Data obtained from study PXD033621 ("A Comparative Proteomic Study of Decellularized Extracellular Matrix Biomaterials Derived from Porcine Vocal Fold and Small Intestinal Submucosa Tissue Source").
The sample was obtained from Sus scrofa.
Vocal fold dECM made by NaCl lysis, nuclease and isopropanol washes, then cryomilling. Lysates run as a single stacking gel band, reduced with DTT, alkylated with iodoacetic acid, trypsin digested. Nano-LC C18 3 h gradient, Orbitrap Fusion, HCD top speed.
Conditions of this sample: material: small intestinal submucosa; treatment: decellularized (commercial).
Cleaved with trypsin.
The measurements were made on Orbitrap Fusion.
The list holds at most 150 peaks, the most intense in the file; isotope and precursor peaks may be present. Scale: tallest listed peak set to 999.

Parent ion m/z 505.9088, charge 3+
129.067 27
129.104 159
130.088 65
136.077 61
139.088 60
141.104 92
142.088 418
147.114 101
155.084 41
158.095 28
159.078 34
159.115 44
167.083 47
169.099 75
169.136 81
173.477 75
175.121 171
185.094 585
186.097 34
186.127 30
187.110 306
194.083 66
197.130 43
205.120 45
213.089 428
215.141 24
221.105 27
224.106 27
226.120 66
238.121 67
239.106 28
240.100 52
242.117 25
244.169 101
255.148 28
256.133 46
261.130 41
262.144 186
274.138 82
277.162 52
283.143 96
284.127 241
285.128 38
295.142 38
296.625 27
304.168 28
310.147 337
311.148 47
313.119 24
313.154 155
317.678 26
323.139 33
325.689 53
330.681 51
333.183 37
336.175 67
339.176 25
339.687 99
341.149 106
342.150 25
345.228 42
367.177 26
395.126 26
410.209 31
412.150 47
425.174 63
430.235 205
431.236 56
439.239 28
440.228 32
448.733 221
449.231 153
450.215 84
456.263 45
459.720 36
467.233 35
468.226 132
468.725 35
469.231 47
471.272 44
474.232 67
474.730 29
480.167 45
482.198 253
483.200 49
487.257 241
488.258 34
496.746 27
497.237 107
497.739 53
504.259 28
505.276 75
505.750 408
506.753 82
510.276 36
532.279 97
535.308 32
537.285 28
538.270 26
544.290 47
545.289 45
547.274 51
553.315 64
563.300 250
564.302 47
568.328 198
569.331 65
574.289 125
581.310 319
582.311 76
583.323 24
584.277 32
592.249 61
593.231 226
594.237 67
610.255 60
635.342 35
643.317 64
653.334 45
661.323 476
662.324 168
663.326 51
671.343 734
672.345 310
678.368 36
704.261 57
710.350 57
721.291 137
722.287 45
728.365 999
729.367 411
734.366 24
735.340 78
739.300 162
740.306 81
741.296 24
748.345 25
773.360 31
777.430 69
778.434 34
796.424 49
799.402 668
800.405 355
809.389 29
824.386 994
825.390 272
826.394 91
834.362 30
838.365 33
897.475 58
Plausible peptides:
1. AGTHTLPVEQGDM(diox)K, probability 90%
Mass error: +0.7 ppm | Share of listed intensity explained: 22% | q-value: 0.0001 | Observed mass: 1514.705 Da | Residues the ladder does not order: A1-G2, T3-H4
Annotated peaks: b2 = 129.067, y1-H2O = 129.104, y1-NH3 = 130.088, y1 = 147.114, y3++ = 213.089, y5-H2O++ = 296.625, y2 = 310.147, y2 13C = 311.148, b7-H2O++ = 330.681, b7++ = 339.687, b4 = 367.177, y3 = 425.174, a5 = 440.228, b5-H2O = 450.215, b5 = 468.226, b5 13C = 469.231, y4 = 482.198, y4 13C = 483.200, b11-H2O++ = 537.285, a6 = 553.315, b6-H2O = 563.300, b6-H2O 13C = 564.302, b6 = 581.310, b6 13C = 582.311, y5-H2O = 592.249, y5-NH3 = 593.231, y5-NH3 13C = 594.237, y5 = 610.255, b7 = 678.368, y6-H2O = 721.291, y6 = 739.300, y6 13C = 740.306, b8 = 777.430, b8 13C = 778.434, y7 = 838.365